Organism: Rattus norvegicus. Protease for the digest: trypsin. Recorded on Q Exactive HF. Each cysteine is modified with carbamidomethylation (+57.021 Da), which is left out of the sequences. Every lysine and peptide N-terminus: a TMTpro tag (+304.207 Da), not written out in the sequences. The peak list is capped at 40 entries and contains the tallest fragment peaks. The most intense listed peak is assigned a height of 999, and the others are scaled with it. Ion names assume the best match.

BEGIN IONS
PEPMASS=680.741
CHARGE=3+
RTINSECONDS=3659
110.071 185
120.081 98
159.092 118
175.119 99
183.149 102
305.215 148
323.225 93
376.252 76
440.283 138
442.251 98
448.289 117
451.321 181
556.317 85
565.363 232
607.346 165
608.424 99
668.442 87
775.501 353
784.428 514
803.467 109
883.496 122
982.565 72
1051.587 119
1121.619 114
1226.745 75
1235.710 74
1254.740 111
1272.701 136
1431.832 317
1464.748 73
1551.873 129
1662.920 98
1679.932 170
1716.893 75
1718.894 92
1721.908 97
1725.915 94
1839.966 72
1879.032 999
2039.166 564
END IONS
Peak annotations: 110.071 imm(H), 305.215 whole tag, 442.251 b5^2+, 451.321 y1, 556.317 b2, 565.363 y2, 775.501 y4, 784.428 b4, 883.496 b5, 982.565 b6, 1051.587 b7-H2O
Potential peptides: {"HNLDVVSPVPINK": 0.99}
PTMs: only the fixed ones
Elemental formula: C80[13C]14H156N20[15N]4O25
Share of listed intensity explained: 31%
Backbone bonds with an ion: 7 of 12
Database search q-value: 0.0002
Protein match: Rho GTPase-activating protein 5 (Arhgap5, A6HBI5)
Location: 759-771
Organism: Rattus norvegicus